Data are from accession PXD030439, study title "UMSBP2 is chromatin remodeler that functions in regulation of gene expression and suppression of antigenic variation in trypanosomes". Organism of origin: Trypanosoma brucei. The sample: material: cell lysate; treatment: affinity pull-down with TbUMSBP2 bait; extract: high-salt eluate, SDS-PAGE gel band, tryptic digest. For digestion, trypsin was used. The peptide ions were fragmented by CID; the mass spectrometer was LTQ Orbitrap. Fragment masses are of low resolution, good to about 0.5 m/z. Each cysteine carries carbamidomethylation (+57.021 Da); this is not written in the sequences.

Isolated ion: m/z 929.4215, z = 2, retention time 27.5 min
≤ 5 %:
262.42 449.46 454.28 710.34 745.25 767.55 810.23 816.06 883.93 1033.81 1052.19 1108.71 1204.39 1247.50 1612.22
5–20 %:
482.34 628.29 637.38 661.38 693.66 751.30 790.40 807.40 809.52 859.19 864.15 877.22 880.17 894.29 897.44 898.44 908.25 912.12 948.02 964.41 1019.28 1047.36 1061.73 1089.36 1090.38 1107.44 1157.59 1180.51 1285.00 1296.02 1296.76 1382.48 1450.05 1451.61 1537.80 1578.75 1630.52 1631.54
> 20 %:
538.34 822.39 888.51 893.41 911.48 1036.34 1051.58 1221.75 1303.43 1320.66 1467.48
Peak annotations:
y4 538.34
y5 +V 637.38
y6 +N 751.30
y7 +A 822.39
y8 +A 893.41
y9 +A 964.41
y10 +S 1051.58
y11 +E 1180.51
y13 +SD 1382.48
y15 +TM[Oxidation] 1630.52
y15++ 816.06
b7 807.40
b10 +SAA 1036.34
b11 +A 1107.44
b13 +NV 1320.66
b14 +F 1467.48
b6-NH3 661.38
b7-NH3 790.40
b8-NH3 877.22
b10-NH3 1019.28
b11-H2O 1089.36
b11-NH3 1090.38
b12-NH3 1204.39
b13-NH3 1303.43
b15-H2O 1578.75
y15 M+1 1631.54
Putative peptide: QVTM[Oxidation]SDESAAANVFESR
How sure: 99%
Next best: none close
PTMs: oxidation on M4 | Formula: C75H120N22O31S | Monoisotopic mass: 1856.8211 Da | Precursor mass error: +4.0 ppm | Matched intensity: 58% | Backbone bonds with an ion: 11 of 16 | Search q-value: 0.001